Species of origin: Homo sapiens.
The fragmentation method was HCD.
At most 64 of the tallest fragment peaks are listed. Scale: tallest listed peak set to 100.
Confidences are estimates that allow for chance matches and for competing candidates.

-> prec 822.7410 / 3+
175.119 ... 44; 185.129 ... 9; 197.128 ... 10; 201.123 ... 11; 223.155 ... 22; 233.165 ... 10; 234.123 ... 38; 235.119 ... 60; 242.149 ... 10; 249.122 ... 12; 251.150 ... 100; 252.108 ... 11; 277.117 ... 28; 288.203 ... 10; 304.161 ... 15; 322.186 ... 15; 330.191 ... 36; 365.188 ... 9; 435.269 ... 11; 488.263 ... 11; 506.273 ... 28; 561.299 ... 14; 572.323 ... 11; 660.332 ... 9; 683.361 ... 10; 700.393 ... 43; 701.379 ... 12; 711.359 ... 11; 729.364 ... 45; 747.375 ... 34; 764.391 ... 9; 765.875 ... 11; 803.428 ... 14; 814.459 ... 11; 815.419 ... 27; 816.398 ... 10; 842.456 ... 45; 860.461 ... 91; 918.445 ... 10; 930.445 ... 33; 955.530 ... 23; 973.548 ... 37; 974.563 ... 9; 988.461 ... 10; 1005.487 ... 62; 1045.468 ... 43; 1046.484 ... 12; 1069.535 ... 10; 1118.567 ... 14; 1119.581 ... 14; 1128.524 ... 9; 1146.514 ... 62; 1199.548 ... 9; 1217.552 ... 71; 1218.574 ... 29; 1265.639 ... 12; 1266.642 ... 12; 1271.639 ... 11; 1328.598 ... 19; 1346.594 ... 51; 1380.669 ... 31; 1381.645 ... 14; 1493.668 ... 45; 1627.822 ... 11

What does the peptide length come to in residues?
Number of residues: 22.

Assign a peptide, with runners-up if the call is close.
HPLSAPGSLIFEATDDDQHLFR
Conf.: very high, 99%

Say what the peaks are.
* 175.12 = y1
* 201.12 = int(LS)
* 223.16 = int(HL-28)
* 235.12 = b2
* 249.12 = int(FE-28)
* 251.15 = int(HL)
* 277.12 = int(FE)
* 322.19 = y2
* 330.19 = b3-18
* 365.19 = b8-18^2
* 435.27 = y3
* 488.26 = b5-18
* 506.27 = b5
* 572.32 = y4
* 683.36 = y5-17
* 700.39 = y5
* 729.36 = b8-18
* 747.38 = b8
* 815.42 = y6
* 842.46 = b9-18
* 860.46 = b9
* 930.45 = y7
* 955.53 = b10-18
* 973.55 = b10
* 1045.47 = y8
* 1146.51 = y9
* 1199.55 = y10-18
* 1217.55 = y10
* 1328.60 = y11-18
* 1346.59 = y11
* 1493.67 = y12

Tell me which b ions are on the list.
b2, b5, b8, b9 and b10.

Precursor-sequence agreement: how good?
Error in ppm: +1.5 (calculated m/z 822.7398).